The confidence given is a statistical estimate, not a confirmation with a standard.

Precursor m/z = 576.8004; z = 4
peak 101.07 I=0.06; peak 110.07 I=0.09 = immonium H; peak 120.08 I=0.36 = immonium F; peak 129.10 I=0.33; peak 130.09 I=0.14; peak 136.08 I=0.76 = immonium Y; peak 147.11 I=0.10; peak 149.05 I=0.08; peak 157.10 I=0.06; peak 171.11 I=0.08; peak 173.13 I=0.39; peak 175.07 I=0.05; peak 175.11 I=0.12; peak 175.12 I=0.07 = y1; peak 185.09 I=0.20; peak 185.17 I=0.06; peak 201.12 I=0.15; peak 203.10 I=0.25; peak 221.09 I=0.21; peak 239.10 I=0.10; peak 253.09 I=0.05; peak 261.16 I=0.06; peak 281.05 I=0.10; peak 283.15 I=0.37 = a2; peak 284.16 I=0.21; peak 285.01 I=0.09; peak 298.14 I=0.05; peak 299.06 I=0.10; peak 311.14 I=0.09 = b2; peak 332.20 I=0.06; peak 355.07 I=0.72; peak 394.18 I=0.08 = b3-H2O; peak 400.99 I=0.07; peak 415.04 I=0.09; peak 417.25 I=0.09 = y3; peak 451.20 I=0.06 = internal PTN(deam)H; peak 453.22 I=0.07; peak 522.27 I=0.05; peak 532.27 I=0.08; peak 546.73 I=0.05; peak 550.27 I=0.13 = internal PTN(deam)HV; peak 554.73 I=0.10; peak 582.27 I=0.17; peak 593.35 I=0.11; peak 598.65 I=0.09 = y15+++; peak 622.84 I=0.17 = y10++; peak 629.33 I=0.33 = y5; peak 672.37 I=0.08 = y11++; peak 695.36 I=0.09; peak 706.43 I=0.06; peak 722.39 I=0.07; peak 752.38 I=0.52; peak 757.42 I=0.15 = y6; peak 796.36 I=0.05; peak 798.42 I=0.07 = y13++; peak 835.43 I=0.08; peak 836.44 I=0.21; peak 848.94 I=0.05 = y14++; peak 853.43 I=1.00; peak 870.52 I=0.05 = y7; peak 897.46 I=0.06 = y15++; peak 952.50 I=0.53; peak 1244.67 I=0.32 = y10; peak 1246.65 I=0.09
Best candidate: YFTVPTN(deam)HVPNYIKPDLER
Assignment confidence: high, 98%
Modified residues: deamidation on N7
Chemical formula: C107H158N26O31
Precursor error: +6.0 ppm
Explained intensity: 32%
Bond coverage: 11 of 18
Protein's organism: Saccharomyces cerevisiae
Neutral mass: 2303.172 Da
Residues whose order the peaks leave open: Y1-F2, T3-V4, N7-H8, P10-Y12, P15-D16, L17-E18

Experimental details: The sample is from Saccharomyces cerevisiae. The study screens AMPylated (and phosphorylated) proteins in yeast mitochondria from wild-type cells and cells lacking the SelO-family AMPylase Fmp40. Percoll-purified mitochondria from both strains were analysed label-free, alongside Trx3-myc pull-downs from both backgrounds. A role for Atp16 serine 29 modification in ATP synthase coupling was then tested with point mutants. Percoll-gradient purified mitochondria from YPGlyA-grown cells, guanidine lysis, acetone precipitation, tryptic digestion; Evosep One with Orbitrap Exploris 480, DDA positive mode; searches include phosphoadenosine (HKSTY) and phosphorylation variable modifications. Sample details: material: mitochondria; genotype: fmp40 deletion; method: Orbitrap Exploris 480, DDA positive mode. Digested with trypsin. Fragmentation: HCD.